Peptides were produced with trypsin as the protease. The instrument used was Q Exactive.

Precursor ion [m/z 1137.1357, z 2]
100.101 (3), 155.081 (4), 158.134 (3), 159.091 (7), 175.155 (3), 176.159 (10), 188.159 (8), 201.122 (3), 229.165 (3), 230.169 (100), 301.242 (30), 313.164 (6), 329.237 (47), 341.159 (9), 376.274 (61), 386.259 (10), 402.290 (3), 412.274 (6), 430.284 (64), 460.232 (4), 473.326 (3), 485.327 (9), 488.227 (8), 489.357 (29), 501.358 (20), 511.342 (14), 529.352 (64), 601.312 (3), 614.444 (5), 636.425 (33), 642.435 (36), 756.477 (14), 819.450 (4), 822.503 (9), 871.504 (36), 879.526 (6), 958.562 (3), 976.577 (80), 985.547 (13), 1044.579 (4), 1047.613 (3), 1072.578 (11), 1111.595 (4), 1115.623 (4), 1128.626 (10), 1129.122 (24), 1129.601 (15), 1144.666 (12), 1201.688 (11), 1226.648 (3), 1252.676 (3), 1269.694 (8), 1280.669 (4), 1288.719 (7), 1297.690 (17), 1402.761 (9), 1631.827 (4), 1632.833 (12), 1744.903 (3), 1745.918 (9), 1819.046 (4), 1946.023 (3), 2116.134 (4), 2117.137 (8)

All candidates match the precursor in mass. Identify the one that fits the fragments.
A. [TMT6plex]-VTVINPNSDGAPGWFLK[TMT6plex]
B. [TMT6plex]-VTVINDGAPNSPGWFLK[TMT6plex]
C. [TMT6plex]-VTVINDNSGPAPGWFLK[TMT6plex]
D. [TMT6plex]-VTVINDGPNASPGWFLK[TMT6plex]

C

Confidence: confident
Assignments:
376.274	y1
489.357	y2
636.425	y3
822.503	y4
879.526	y5
976.577	y6
1047.613	y7
1144.666	y8
1201.688	y9
1288.719	y10
1402.761	y11
1631.827	y13
1744.903	y14
329.237	b1
430.284	b2
529.352	b3
642.435	b4
756.477	b5
871.504	b6
985.547	b7
1072.578	b8
1129.601	b9
1226.648	b10
1297.690	b11
412.274	b2-18
511.342	b3-18
1111.595	b9-18
1280.669	b11-17
301.242	a1
402.290	a2
501.358	a3
614.444	a4
1044.579	a8
1269.694	a11
1128.626	precursor-17^2
155.081	GP internal
201.122	TV internal
341.159	PGW internal
488.227	PGWF internal
601.312	PGWFL internal
159.091	imm(W)
230.169	intact tag
1129.122	precursor-17^2 M+1